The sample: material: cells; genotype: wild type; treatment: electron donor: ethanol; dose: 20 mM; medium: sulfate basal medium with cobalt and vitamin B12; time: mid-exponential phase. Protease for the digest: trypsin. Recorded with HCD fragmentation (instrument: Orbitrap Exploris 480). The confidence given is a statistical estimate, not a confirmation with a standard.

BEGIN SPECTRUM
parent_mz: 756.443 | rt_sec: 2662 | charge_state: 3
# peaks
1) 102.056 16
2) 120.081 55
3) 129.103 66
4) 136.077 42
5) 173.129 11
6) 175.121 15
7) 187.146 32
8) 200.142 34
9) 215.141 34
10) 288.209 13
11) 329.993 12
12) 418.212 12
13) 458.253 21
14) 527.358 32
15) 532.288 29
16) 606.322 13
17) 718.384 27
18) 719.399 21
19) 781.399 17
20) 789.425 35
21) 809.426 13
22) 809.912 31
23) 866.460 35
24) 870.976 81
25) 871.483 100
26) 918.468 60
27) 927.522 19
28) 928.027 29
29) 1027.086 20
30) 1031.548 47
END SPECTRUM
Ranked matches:
1) TLAKLPELLEKLEASVTAAGGR (confidence 90%)
Chemical formula: C100H175N27O32
Monoisotopic mass: 2266.2896 Da
Explained intensity: 63%
Measured neutral mass: 2266.307 Da
Peak identities: immonium E = 102.056, y1 = 175.121, a2 = 187.146, internal-AK = 200.142, b2 = 215.141, b5 = 527.358, y6 = 532.288, y8 = 718.384, y9 = 789.425, y17++ = 870.976, y17++ M+1 = 871.483, y10 = 918.468, y18++ = 927.522, y18++ M+1 = 928.027, y20++ = 1027.086, y11 = 1031.548